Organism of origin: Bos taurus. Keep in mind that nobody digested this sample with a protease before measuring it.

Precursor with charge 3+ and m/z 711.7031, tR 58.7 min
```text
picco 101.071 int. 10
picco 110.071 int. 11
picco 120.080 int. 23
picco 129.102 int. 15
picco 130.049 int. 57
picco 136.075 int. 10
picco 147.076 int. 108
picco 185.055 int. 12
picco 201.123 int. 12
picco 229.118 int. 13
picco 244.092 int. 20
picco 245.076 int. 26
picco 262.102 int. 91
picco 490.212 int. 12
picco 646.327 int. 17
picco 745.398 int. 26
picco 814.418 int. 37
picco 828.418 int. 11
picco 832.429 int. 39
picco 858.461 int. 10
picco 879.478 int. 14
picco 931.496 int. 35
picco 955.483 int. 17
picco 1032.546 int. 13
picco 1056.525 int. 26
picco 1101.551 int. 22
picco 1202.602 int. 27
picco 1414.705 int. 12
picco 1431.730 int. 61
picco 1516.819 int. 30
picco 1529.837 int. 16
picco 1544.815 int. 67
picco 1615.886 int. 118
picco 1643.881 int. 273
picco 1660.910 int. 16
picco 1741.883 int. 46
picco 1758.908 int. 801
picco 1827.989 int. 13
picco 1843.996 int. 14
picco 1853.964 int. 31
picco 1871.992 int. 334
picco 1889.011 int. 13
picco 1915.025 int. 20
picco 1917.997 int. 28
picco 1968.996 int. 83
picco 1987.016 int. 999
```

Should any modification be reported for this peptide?
Negative.

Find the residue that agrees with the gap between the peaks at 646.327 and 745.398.
Gap of 99.071 observed, consistent with residue mass 99.068 for valine (V).

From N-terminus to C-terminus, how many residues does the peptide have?
It has 18 residues.

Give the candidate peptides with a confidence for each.
NDRIFVSVTNERLVDLDQ - 0.99

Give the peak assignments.
imm. Q 101.071 | imm. F 120.080 | y1-NH3 130.049 | y1 147.076 | internal VT 201.123 | internal DL 229.118 | y2-H2O 244.092 | y2-NH3 245.076 | y2 262.102 | y4 490.212 | b5 646.327 | b6 745.398 | b7-H2O 814.418 | b7 832.429 | y7 858.461 | b8 931.496 | b9 1032.546 | y9 1101.551 | y10 1202.602 | b12-NH3 1414.705 | b12 1431.730 | a13 1516.819 | b13 1544.815 | a14 1615.886 | b14 1643.881 | b15-NH3 1741.883 | b15 1758.908 | a16 1843.996 | b16 1871.992 | b17-H2O 1968.996 | b17 1987.016

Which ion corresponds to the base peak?
That's b17 at m/z 1987.016, in other words the first 17 residues (NDRIFVSVTNERLVDLD), charge 1+.